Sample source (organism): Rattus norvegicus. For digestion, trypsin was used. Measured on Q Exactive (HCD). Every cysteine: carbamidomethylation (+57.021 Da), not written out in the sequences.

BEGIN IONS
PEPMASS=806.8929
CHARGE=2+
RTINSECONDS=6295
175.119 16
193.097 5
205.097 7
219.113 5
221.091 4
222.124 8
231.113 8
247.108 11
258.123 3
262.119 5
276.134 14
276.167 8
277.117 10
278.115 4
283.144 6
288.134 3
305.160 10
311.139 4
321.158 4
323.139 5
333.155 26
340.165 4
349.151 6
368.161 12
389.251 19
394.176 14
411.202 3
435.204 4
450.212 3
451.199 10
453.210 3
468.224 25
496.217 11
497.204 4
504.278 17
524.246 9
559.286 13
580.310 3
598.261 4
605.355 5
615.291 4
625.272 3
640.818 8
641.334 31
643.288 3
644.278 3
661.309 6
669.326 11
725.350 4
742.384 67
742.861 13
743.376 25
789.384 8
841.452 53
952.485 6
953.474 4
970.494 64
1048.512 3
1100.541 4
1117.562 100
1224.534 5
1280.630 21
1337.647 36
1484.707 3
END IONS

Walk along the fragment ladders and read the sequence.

Neutral mass 1611.771 Da (precursor m/z 806.8929, 2+).

The y series goes from the C-terminus, and its starting value is water plus a proton (19.018):
y1 175.119: +156.101 = R
y2 276.167: +101.048 = T
y3 389.251: +113.084 = L/I
y4 504.278: +115.027 = D
y5 641.334: +137.056 = H
y6 742.384: +101.050 = T
y7 841.452: +99.068 = V
y8 970.494: +129.042 = E
y9 1117.562: +147.068 = F
y10 1280.630: +163.068 = Y
y11 1337.647: +57.017 = G
y12 1484.707: +147.060 = F
Step from the last y ion to MH+: 128.07 = a gap, perhaps Q, or A + G

b series read N-terminus first; origin at a proton (1.007):
b? 276.134: +275.127 = a gap, perhaps F + Q, or K + M(+15.99)
b? 333.155: +57.021 = G
b? 496.217: +163.062 = Y
b? 643.288: +147.071 = F
b? 1224.534: +581.246 = a stretch of undetermined residues
Step from the final b ion to the whole peptide (MH+ - H2O): 370.23 = a stretch of undetermined residues

Putting the steps together: [128.07]FGYFEVTHDLTR. This is not a full sequence. Mass does not tell L from I, so L stands for either.

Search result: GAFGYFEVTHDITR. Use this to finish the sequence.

The gap of 128.07 is GA, calculated 128.059.
Its calculated mass is 1611.768 Da, and the precursor gives 1611.771.

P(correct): 0.99
What each peak is:
ion	m/z
y(1)	175.119
int(GY-CO)	193.097
int(FG)	205.097
int(AF)	219.113
int(GY)	221.091
b(3)-H2O	258.123
b(3)	276.134
y(2)	276.167
int(FE)	277.117
int(YF-CO)	283.144
a(4)	305.160
int(YF)	311.139
b(4)	333.155
int(FGY)	368.161
y(3)	389.251
int(VTHD)	453.210
a(5)	468.224
b(5)	496.217
int(GYFE)	497.204
y(4)	504.278
y(9)++	559.286
a(6)	615.291
b(6)-H2O	625.272
y(10)++	640.818
y(5)	641.334
b(6)	643.288
y(11)++	669.326
y(6)	742.384
y(12)++	742.861
y(7)	841.452
y(8)-H2O	952.485
y(8)-NH3	953.474
y(8)	970.494
y(9)-NH3	1100.541
y(9)	1117.562
b(11)	1224.534
y(10)	1280.630
y(11)	1337.647
y(12)	1484.707